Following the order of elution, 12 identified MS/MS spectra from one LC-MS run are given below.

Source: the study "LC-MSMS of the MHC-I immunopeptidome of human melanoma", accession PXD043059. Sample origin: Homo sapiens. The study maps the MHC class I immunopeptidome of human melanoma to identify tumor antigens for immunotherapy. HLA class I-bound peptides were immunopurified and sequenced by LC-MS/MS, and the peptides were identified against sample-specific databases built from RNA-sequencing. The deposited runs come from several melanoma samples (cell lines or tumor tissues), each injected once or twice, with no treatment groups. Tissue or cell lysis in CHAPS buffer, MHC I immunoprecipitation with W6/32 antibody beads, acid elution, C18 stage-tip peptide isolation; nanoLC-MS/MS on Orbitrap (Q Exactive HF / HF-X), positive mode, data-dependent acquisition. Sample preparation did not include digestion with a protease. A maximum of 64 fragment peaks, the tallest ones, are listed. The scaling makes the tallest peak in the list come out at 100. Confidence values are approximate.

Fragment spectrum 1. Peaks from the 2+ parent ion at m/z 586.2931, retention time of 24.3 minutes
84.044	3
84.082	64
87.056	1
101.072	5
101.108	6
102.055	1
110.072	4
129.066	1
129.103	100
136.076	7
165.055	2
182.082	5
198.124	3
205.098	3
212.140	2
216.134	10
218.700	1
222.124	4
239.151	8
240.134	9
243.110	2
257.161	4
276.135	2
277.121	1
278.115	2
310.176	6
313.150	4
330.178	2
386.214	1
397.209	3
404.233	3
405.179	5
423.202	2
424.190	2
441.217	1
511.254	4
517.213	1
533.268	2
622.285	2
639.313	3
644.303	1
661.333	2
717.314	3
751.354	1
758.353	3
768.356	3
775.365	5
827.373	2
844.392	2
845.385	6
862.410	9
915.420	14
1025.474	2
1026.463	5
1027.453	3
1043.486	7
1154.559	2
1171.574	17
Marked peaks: 84.044 E-H2O immonium, 84.082 K-NH3 immonium, 87.056 N immonium, 101.072 Q immonium, 101.108 a1, 102.055 E immonium, 136.076 Y immonium, 182.082 y1, 239.151 b2-H2O, 240.134 b2-NH3, 257.161 b2, 310.176 y2, 330.178 internal NSK, 397.209 y3, 404.233 b3, 405.179 internal QFE, 511.254 y4, 533.268 b4, 622.285 y5-NH3, 639.313 y5, 644.303 b5-NH3, 661.333 b5, 758.353 b6-NH3, 768.356 y6, 844.392 b7-H2O, 845.385 b7-NH3, 862.410 b7, 915.420 y7, 1025.474 y8-H2O, 1026.463 y8-NH3, 1043.486 y8, 1171.574 parent
Candidate: KQFEQNSKY
Match confidence: 0.99
Lower-ranked matches: none
Chemical formula: C52H78N14O17
Error: +4.0 ppm
Protein match: Probable E3 ubiquitin-protein ligase HERC6 (HERC6, Q8IVU3)
Location: 909-917

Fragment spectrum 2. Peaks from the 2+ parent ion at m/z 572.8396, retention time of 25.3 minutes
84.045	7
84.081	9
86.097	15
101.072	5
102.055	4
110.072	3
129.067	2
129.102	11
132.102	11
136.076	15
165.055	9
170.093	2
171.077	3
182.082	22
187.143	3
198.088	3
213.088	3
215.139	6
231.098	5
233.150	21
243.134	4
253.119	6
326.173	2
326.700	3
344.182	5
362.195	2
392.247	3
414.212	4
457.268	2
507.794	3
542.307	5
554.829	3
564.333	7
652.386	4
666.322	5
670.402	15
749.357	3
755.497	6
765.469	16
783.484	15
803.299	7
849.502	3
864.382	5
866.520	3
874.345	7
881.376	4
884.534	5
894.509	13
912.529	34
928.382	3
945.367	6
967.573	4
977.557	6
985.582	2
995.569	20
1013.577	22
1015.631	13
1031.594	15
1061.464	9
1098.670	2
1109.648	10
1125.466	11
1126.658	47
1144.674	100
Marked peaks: 84.045 E-H2O immonium, 84.081 K-NH3 immonium, 86.097 L/I immonium, 101.072 Q immonium, 102.055 a1, 132.102 y1, 215.139 y2-H2O, 233.150 y2, 326.700 b5-H2O++, 344.182 y3-H2O, 362.195 y3, 392.247 b6++, 414.212 b3, 457.268 y4-H2O, 542.307 b4, 652.386 b5-H2O, 670.402 b5, 765.469 b6-H2O, 783.484 b6, 884.534 a7, 912.529 b7, 985.582 a8, 995.569 b8-H2O, 1013.577 b8, 1015.631 y8, 1144.674 parent
Candidate: EQRKKIETL
Match confidence: 0.99
Lower-ranked matches: none
Chemical formula: C49H89N15O16
Error: +3.0 ppm
Protein match: Oxysterol-binding protein-related protein 9 (OSBPL9, Q96SU4)
Location: 151-159

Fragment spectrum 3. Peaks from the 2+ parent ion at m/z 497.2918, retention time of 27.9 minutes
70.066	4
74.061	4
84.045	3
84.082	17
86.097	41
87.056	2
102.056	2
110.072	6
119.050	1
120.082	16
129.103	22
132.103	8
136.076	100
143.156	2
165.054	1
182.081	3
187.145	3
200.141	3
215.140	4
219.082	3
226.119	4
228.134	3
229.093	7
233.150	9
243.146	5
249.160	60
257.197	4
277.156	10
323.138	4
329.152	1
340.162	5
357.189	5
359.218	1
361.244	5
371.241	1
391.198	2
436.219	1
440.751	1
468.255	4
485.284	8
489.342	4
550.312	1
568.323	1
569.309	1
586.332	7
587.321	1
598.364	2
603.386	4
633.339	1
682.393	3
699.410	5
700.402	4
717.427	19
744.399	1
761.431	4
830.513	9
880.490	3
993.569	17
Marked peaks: 74.061 T immonium, 84.082 K-NH3 immonium, 86.097 L/I immonium, 87.056 N immonium, 132.103 y1, 136.076 Y immonium, 200.141 internal LN-CO, 215.140 y2-H2O, 228.134 internal LN, 229.093 internal NN, 233.150 y2, 243.146 internal NK, 249.160 a2, 257.197 internal KK, 277.156 b2, 357.189 internal NNK, 359.218 y6++, 361.244 y3, 371.241 internal NKK, 391.198 b3, 485.284 internal NNKK, 489.342 y4, 603.386 y5, 633.339 b5, 699.410 y6-H2O, 700.402 y6-NH3, 717.427 y6, 744.399 b6-NH3, 761.431 b6, 830.513 y7
Candidate: YLNNKKTI
Match confidence: 0.99
Lower-ranked matches: none
Chemical formula: C45H76N12O13
Error: +3.6 ppm
Protein match: Signal recognition particle 19 kDa protein (SRP19, P09132)
Location: 22-29

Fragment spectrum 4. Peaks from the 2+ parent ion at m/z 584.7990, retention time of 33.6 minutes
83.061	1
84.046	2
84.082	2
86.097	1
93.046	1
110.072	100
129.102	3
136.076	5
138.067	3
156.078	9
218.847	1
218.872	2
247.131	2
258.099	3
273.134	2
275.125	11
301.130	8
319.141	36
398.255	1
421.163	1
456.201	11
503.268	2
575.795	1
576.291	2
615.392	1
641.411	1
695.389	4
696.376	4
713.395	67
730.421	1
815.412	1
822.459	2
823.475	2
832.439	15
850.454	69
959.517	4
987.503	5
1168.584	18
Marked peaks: 84.046 Q-NH3 immonium, 86.097 L/I immonium, 110.072 H immonium, 136.076 Y immonium, 247.131 internal HH-CO, 275.125 internal HH, 301.130 y2-H2O, 319.141 y2, 398.255 b3, 456.201 y3, 575.795 parent-H2O++, 695.389 b6-H2O, 696.376 b6-NH3, 713.395 b6, 822.459 a7, 832.439 b7-H2O, 850.454 b7, 1168.584 parent
Candidate: QLRISDHHY
Match confidence: 0.99
Lower-ranked matches: none
Chemical formula: C51H77N17O15
Error: +4.2 ppm
Protein match: Interleukin-1 beta (IL1B, P01584)
Location: 49-57

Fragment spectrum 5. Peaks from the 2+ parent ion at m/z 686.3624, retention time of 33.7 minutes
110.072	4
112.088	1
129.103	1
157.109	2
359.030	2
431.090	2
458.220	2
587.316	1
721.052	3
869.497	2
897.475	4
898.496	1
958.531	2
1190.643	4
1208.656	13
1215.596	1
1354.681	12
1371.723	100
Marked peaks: 110.072 H immonium, 112.088 R-NH3 immonium, 458.220 y3-NH3, 587.316 b10-NH3++, 897.475 b8, 1190.643 b10, 1215.596 y10
Candidate: REQPSSIVHRY
Match confidence: 0.90
Lower-ranked matches: none
Chemical formula: C59H94N20O18
Error: +3.5 ppm
Protein match: EGF-containing fibulin-like extracellular matrix protein 2 (EFEMP2, O95967)
Location: 337-347

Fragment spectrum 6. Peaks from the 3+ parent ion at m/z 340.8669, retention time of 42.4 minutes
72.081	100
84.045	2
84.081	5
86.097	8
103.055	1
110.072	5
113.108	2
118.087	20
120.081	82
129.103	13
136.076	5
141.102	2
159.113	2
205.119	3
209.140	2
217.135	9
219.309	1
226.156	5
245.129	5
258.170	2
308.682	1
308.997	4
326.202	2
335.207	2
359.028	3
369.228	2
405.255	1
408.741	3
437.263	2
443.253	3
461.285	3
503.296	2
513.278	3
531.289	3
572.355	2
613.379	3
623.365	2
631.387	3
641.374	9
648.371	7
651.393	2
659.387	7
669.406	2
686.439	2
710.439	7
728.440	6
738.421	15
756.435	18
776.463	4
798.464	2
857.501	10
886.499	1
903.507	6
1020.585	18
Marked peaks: 72.081 V immonium, 84.081 K-NH3 immonium, 86.097 L/I immonium, 118.087 y1, 120.081 F immonium, 205.119 y2, 217.135 a2, 226.156 internal PK, 245.129 b2, 308.682 b5++, 408.741 b7++, 437.263 y8++, 443.253 b8-H2O++, 648.371 y6, 669.406 internal PKSRLS, 776.463 y7, 798.464 b7-H2O, 903.507 b8, 1020.585 parent
Candidate: FPKSRLSSV
Match confidence: 0.99
Lower-ranked matches: none
Chemical formula: C46H77N13O13
Error: +2.4 ppm
Protein match: Protein C-ets-2 (ETS2, P15036)
Location: 239-247

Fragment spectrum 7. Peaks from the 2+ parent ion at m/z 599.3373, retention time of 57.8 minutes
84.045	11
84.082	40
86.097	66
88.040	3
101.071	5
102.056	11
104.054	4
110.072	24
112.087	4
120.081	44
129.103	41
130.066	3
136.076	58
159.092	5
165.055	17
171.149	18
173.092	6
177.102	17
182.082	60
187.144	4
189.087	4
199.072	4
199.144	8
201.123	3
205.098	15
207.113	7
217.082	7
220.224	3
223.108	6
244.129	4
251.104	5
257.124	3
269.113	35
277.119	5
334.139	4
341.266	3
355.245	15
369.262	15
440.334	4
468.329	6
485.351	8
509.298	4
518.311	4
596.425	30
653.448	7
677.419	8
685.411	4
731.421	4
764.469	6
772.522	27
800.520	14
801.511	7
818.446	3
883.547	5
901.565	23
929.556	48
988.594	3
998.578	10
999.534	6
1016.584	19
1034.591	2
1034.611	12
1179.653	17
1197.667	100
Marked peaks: 84.045 E-H2O immonium, 84.082 K-NH3 immonium, 86.097 L/I immonium, 102.056 E immonium, 112.087 R-NH3 immonium, 120.081 F immonium, 136.076 Y immonium, 171.149 a2, 177.102 internal GF-CO, 182.082 y1, 189.087 internal ES-CO, 199.072 internal ES-H2O, 199.144 b2, 205.098 internal GF, 217.082 internal ES, 251.104 y2-H2O, 269.113 y2, 277.119 internal FE, 334.139 internal GFE, 355.245 b3, 369.262 internal VRL, 440.334 a4, 468.329 b4, 596.425 b5, 653.448 b6, 772.522 a7, 800.520 b7, 901.565 a8, 929.556 b8, 988.594 a9, 998.578 b9-H2O, 999.534 y8, 1016.584 b9, 1197.667 parent
Candidate: VVRLKGFESY
Match confidence: 0.99
Lower-ranked matches: none
Chemical formula: C56H88N14O15
Error: +3.9 ppm
Protein match: Signal-induced proliferation-associated protein 1 (SIPA1, Q96FS4)
Location: 370-379

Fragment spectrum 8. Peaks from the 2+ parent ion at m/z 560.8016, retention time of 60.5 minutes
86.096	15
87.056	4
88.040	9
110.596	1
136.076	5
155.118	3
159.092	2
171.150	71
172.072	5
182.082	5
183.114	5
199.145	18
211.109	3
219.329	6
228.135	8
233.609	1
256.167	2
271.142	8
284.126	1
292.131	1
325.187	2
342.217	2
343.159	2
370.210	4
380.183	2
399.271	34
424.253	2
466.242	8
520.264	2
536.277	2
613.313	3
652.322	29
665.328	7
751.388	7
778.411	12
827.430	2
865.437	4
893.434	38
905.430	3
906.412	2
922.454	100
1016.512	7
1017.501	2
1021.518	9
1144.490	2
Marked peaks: 87.056 N immonium, 136.076 Y immonium, 159.092 W immonium, 171.150 a2, 172.072 internal GN, 182.082 y1, 199.145 b2, 256.167 b3, 271.142 internal VGN, 292.131 y2-H2O, 342.217 a4, 370.210 b4, 466.242 y3, 652.322 y4, 751.388 y5, 865.437 y6, 905.430 y7-NH3, 922.454 y7, 1021.518 y8
Candidate: VVGNVWRQY
Match confidence: 0.99
Lower-ranked matches: none
Chemical formula: C52H77N15O13
Error: +5.5 ppm
Protein match: Mannosyl-oligosaccharide glucosidase (MOGS, Q13724)
Location: 791-799

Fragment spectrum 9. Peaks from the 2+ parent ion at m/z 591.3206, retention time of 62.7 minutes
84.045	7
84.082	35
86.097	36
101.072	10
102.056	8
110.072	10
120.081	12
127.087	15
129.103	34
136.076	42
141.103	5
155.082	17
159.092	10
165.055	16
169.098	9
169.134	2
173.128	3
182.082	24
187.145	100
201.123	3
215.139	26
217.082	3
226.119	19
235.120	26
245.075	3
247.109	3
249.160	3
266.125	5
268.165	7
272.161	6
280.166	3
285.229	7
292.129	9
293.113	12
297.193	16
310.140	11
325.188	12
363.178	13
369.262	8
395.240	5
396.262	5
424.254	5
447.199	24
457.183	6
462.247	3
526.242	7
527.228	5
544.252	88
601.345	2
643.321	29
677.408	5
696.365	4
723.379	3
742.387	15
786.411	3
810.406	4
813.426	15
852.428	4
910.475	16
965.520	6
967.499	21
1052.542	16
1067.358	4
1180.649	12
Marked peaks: 84.045 Q-NH3 immonium, 86.097 L/I immonium, 101.072 Q immonium, 110.072 H immonium, 127.087 internal GP-CO, 136.076 Y immonium, 141.103 internal PA-CO, 155.082 internal GP, 169.098 internal PA, 182.082 y1, 187.145 a2, 215.139 b2, 226.119 internal GPA, 235.120 internal PH, 266.125 internal HQ, 268.165 internal LGP, 272.161 b3, 292.129 y2-H2O, 293.113 y2-NH3, 310.140 y2, 325.188 internal GPAV, 363.178 internal PHQ, 447.199 y3, 462.247 internal VPHQ, 526.242 y4-H2O, 527.228 y4-NH3, 544.252 y4, 601.345 internal PAVVPH, 643.321 y5, 742.387 y6, 813.426 y7, 910.475 y8, 967.499 y9
Candidate: TLGPAVVPHQY
Match confidence: 0.99
Lower-ranked matches: none
Chemical formula: C55H84N14O15
Error: +2.2 ppm
Protein match: Pumilio homolog 1 (PUM1, Q14671)
Location: 450-460

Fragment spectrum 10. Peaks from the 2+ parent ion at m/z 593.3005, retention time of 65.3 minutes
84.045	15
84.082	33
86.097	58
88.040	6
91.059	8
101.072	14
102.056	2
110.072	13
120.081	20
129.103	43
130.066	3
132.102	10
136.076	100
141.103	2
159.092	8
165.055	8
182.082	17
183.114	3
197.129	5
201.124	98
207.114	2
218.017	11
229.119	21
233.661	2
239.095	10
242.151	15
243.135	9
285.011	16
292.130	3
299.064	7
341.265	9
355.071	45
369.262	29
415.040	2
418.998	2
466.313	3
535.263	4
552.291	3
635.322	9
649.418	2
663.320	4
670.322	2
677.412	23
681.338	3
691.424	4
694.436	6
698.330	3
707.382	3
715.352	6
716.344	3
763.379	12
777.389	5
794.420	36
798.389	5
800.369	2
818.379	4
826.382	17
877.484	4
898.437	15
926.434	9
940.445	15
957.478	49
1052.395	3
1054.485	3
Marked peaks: 84.045 Q-NH3 immonium, 86.097 L/I immonium, 88.040 a1, 101.072 Q immonium, 132.102 y1, 136.076 Y immonium, 201.124 a2, 229.119 b2, 242.151 y2-H2O, 243.135 y2-NH3, 292.130 internal QY, 535.263 internal YSRQ, 635.322 b5, 707.382 y5, 763.379 b6, 777.389 y6-NH3, 794.420 y6, 926.434 b7, 940.445 y7-NH3, 957.478 y7, 1054.485 b8
Candidate: DLYSRQYQL
Match confidence: 0.99
Lower-ranked matches: none
Chemical formula: C53H80N14O17
Error: +3.3 ppm
Protein match: Protein unc-13 homolog B (UNC13B, O14795)
Location: 941-949

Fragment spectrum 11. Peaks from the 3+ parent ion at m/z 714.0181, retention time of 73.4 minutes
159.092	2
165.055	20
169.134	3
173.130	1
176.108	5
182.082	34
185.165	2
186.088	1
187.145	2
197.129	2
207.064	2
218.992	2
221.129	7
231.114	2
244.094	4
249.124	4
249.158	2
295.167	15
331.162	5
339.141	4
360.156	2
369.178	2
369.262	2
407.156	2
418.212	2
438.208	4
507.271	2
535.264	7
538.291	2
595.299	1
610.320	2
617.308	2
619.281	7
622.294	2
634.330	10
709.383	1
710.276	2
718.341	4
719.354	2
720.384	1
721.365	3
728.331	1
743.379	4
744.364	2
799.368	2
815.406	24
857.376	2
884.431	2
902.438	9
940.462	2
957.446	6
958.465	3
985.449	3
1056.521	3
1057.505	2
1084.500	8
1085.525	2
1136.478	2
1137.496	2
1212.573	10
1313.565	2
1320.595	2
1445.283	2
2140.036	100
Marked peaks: 182.082 y1, 221.129 a2, 231.114 b2-H2O, 249.124 b2, 295.167 y2, 360.156 b3-H2O, 407.156 internal DQY, 857.376 b7, 957.446 a8, 985.449 b8, 1056.521 y8, 1084.500 b9, 1212.573 b10, 2140.036 parent
Candidate: FTELNHDQVQKVDQYLY
Match confidence: 0.90
Lower-ranked matches: none
Chemical formula: C97H142N24O31
Error: +2.4 ppm
Protein match: Hexokinase-2 (HK2, P52789)
Location: 11-27

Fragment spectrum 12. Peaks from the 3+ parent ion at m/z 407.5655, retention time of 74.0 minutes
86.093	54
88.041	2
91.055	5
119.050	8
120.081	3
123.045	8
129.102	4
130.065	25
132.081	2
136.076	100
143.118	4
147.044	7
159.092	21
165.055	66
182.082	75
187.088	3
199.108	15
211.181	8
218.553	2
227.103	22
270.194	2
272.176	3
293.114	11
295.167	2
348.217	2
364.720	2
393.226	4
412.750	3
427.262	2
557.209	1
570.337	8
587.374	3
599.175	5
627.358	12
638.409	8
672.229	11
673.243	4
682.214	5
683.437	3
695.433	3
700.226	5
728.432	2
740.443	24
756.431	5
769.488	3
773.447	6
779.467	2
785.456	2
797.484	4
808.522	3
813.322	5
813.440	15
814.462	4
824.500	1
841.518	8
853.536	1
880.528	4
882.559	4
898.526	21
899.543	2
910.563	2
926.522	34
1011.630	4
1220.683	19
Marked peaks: 88.041 D immonium, 136.076 Y immonium, 159.092 W immonium, 182.082 y1, 270.194 b2, 295.167 y2, 570.337 b5, 898.526 a8, 926.522 b8, 1220.683 parent
Candidate: RIKGDWIGLY
Match confidence: 0.90
Lower-ranked matches: none
Chemical formula: C58H89N15O14
Error: +2.7 ppm
Protein match: Protein DENND6A (DENND6A, Q8IWF6)
Location: 496-505